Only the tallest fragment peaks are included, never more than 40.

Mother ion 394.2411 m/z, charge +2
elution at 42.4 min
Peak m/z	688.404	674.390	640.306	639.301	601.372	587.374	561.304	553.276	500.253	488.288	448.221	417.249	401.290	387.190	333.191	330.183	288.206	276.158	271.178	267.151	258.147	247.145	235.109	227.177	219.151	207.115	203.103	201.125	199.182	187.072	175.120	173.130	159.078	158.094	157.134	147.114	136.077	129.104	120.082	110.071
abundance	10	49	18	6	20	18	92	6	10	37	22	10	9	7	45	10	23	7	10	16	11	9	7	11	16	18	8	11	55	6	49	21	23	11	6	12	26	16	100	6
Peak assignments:
y1+	175.12
y2+	288.21
y3+	401.29
y5+	601.37
y6+	688.40
b3+	258.15
b4+	387.19
y1-NH3+	158.09
y2-NH3+	271.18
Best candidate: VSAELLR, about even, 45%; or VSAEIIR, about even, 45%
Mass alone cannot separate the I and L versions.
Neutral mass: 786.468 Da
Apparently also in the isolation window: LILDSAR/2 at m/z 394.24, with b2+ 227.18, y3+ 333.19, y4+ 448.22, y5+ 561.30, y6+ 674.39

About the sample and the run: Sample species: Homo sapiens. Sample conditions: strain: RKO; material: cell lysate; health: colorectal cancer; treatment: vehicle (DMSO). The digesting enzyme was trypsin. MS2 spectra: HCD, acquired on Orbitrap Fusion Lumos.